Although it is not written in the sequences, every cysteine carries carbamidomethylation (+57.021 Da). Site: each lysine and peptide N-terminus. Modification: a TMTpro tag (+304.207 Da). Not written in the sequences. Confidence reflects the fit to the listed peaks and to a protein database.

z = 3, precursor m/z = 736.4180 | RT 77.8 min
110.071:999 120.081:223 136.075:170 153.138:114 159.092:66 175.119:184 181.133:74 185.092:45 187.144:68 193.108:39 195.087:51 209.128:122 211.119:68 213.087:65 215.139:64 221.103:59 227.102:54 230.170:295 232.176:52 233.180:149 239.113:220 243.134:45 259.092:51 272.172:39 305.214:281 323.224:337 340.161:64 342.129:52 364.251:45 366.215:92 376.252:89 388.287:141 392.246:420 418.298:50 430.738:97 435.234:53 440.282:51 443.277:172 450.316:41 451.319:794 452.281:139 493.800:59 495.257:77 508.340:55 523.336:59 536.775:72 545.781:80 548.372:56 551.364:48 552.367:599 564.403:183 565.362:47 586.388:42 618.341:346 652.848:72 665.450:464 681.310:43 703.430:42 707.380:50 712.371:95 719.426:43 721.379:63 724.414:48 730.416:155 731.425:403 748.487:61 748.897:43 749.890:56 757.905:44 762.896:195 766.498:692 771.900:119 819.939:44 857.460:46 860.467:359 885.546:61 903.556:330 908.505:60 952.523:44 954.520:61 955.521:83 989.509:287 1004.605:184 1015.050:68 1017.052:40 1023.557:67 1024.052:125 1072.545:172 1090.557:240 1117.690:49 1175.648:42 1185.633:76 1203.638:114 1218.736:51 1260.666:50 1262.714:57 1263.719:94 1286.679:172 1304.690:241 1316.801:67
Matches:
  SPELEETLTHTITK: very strong, 99%
Matched intensity: 67%
Bonds covered: 12 of 13
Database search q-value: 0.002
Protein's organism: Homo sapiens
Observed mass: 2206.232 Da
Cleavage: one end was not made by the enzyme
Residues the ladder does not order: P2-E3
Peaks accounted for:
ion	m/z
immonium H	110.071
internal TL-28	187.144
internal TH-28	211.119
internal TL	215.139
internal TH-18	221.103
internal PE	227.102
internal TH	239.113
internal EL	243.134
internal EE	259.092
tag ion	305.214
internal THT	340.161
a1	364.251
b1	392.246
y5-18^2	443.277
y1	451.319
y5^2	452.281
y6-18^2	493.800
y2	552.367
b3	618.341
y3	665.450
a4	703.430
b10-18^2	712.371
b10^2	721.379
parent-18^3	730.416
b4	731.425
y4-18	748.487
b11-18^2	762.896
y4	766.498
b11^2	771.900
b5	860.467
y5-18	885.546
y5	903.556
y13^2	908.505
b6	989.509
y6	1004.605
b7-18	1072.545
b7	1090.557
y7	1117.690
a8	1175.648
b8-18	1185.633
b8	1203.638
y8	1218.736
b9-18	1286.679
b9	1304.690

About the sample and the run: The sample was prepared from Homo sapiens. The proteins underwent trypsin digestion. Note that the data were acquired on Orbitrap Exploris 480 with HCD fragmentation.